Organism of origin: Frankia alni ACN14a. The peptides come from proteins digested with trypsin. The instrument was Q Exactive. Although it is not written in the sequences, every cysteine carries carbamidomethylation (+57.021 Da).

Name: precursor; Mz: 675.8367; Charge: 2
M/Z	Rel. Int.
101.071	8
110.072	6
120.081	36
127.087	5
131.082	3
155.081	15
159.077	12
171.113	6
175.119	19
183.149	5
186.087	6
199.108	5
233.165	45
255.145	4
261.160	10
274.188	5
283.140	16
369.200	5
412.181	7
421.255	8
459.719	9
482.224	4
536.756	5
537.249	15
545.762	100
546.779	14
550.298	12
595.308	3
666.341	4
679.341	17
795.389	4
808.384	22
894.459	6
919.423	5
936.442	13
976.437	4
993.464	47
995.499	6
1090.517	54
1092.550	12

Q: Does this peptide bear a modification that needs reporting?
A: No modifications to list.

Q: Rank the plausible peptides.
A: FLPGQEEEFVR (prob. 0.99)

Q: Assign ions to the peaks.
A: 101.071 is imm(Q); 120.081 is imm(F); 127.087 is internal PG-CO; 155.081 is internal PG; 175.119 is y1; 186.087 is internal GQ; 233.165 is a2; 261.160 is b2; 274.188 is y2; 283.140 is internal PGQ; 412.181 is internal PGQE; 421.255 is y3; 459.719 is y7-H2O++; 536.756 is y9-H2O++; 537.249 is y9-NH3++; 545.762 is y9++; 550.298 is y4; 679.341 is y5; 808.384 is y6; 919.423 is y7-NH3; 936.442 is y7; 976.437 is y8-NH3; 993.464 is y8; 1090.517 is y9

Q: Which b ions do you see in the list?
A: b2.

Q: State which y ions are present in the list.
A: y1, y2, y3, y4, y5, y6, y7, y8 and y9.